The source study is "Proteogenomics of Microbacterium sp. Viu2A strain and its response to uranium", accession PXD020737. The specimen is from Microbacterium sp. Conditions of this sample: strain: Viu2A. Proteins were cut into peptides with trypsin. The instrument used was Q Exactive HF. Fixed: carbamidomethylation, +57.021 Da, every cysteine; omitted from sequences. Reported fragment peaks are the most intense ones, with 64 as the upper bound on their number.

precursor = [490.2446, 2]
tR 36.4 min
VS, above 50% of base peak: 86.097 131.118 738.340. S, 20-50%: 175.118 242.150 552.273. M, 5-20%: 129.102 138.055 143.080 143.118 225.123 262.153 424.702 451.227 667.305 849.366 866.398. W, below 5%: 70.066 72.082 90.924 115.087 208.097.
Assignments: 175.118 [y1 +R], 451.227 [y3 +FE], 552.273 [y4 +T], 667.305 [y5 +D], 738.340 [y6 +A], 866.398 [y7 +Q], 242.150 [b2 +LQ], 849.366 [y7-NH3], 424.702 [y7-H2O++], 225.123 [b2-NH3], 86.097 [imm. L/I]
Assignment: LQADTFER 99%
Modified residues: none
Calculated monoisotopic mass: 978.4771 Da
Mass error: -2.5 ppm
Intensity explained: 74%
Bonds covered: 6 of 7
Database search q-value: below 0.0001
Order taken from the database: F6-E7